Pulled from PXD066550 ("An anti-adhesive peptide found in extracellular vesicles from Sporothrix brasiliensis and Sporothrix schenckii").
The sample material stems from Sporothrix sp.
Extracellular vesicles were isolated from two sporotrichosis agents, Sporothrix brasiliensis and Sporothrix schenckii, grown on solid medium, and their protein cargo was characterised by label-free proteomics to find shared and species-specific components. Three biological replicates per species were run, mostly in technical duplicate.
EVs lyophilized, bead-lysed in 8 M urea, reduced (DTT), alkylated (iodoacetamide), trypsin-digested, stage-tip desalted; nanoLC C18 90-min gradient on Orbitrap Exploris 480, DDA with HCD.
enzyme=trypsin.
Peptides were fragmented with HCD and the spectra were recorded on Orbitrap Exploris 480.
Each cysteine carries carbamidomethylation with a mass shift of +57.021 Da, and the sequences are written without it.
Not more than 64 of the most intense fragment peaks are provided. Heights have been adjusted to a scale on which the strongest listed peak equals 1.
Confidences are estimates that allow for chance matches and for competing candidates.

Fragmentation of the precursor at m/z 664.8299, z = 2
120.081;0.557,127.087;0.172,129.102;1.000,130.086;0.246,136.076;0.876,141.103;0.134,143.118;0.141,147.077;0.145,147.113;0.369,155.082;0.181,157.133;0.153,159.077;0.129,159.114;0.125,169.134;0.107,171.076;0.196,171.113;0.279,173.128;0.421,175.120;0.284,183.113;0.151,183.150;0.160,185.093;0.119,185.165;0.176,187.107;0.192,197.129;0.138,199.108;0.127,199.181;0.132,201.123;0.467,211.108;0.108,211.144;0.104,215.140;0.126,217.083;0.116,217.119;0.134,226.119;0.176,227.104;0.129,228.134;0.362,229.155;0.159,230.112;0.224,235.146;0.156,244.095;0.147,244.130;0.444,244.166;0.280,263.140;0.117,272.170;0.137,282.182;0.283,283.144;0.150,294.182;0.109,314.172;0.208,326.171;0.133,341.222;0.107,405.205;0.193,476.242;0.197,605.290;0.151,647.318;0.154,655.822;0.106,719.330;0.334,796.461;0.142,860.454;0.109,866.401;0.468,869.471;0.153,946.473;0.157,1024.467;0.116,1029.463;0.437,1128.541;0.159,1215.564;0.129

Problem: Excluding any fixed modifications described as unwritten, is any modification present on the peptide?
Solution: Nope.

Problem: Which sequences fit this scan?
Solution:
1) LSVYFNEASGNK [confident, 99%]

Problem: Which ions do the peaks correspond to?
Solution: imm(F) (120.08); y1-H2O (129.10); y1-NH3 (130.09); imm(Y) (136.08); y1 (147.11); int AS (159.08); int SV-CO (159.11); a2 (173.13); b2-H2O (183.11); int SV (187.11); b2 (201.12); int VY-CO (235.15); int NE (244.10); y2-NH3 (244.13); int VY (263.14); b3-H2O (282.18); y4 (405.21); y5 (476.24); y6 (605.29); precursor-H2O++ (655.82); y7 (719.33); y8 (866.40); y9 (1029.46); y10 (1128.54); y11 (1215.56)

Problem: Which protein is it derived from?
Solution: Tubulin beta chain (TUB2, A0ABP0AV16, Sporothrix eucalyptigena), residues 47 to 58; the same sequence is also encoded elsewhere (other genes: 5).

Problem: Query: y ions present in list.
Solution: y1, y4, y5, y6, y7, y8, y9, y10 and y11.